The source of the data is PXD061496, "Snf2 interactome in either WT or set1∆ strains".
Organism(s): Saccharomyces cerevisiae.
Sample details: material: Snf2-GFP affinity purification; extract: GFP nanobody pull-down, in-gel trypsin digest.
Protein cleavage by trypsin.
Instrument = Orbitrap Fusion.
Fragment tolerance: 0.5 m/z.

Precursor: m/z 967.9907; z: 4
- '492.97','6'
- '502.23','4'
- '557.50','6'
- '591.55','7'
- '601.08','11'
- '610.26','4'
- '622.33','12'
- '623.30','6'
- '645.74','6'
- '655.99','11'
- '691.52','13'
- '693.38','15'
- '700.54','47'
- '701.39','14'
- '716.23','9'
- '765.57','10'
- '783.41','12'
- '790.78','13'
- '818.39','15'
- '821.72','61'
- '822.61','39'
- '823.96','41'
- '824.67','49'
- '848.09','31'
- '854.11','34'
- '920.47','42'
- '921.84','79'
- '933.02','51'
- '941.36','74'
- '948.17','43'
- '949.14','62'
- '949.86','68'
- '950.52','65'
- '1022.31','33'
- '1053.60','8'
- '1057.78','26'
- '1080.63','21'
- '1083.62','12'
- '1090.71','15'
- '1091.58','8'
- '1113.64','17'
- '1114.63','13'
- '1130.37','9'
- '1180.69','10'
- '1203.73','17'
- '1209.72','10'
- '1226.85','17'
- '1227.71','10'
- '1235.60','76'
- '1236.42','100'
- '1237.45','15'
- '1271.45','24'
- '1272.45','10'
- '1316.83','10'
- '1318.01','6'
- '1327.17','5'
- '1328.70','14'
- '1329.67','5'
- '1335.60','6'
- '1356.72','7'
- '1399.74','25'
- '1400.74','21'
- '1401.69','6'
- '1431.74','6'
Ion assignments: 492.97 -> b8++; 557.50 -> b9++; 601.08 -> b10++; 622.33 -> b5; 623.30 -> b5 M+1; 693.38 -> b6; 700.54 -> b12++; 716.23 -> y13++; 765.57 -> y7-H2O; 783.41 -> y7; 848.09 -> y25+++; 1022.31 -> y19++; 1057.78 -> y20++ or b20++; 1083.62 -> y10; 1113.64 -> b9; 1114.63 -> b9 M+1; 1180.69 -> y11; 1226.85 -> y24-H2O++; 1235.60 -> y24++; 1271.45 -> y25++; 1328.70 -> b11; 1329.67 -> b11 M+1; 1335.60 -> y26++; 1399.74 -> b12; 1400.74 -> b12 M+1
Proposed sequence: HEELLAQYESQAPDGSASISLPN[Deamidated]HIPSVNPSNKPIK [tentative]; else HEELLAQYESQAPDGSASISLPNHIPSVN[Deamidated]PSNKPIK [speculative]
Positional isomers that this scan does not fully resolve.
Neutral mass: 3867.934 Da